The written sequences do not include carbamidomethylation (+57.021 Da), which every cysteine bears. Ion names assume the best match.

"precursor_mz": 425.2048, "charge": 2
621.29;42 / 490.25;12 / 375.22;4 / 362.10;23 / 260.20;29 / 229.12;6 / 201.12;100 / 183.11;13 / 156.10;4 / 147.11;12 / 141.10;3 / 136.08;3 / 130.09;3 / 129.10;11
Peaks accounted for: 147.11: y1 +K, 260.20: y2 +L, 375.22: y3 +D, 490.25: y4 +D, 621.29: y5 +M, 229.12: b2 +DL, 129.10: y1-H2O, 130.09: y1-NH3, 201.12: a2, 362.10: int(MDD)
ID: DLMDDLK
Assignment confidence: 0.99
Also possible: none
Modifications: none | Precursor mass error: +0.1 ppm | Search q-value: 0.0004 | From protein: Annexin A4 (ANXA4, P50994) | Position in protein: 63-69 | Protein's organism: Canis lupus | Residues the ladder does not order: D1-L2

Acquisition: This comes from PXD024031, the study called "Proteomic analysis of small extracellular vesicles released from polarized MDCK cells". The sample material stems from Canis lupus familiaris. Sample details: strain: MDCK; material: small extracellular vesicles (100,000 g pellet) from conditioned medium; medium: culture medium without fetal bovine serum. Cleavage enzyme: trypsin. Analysis was carried out on Q Exactive.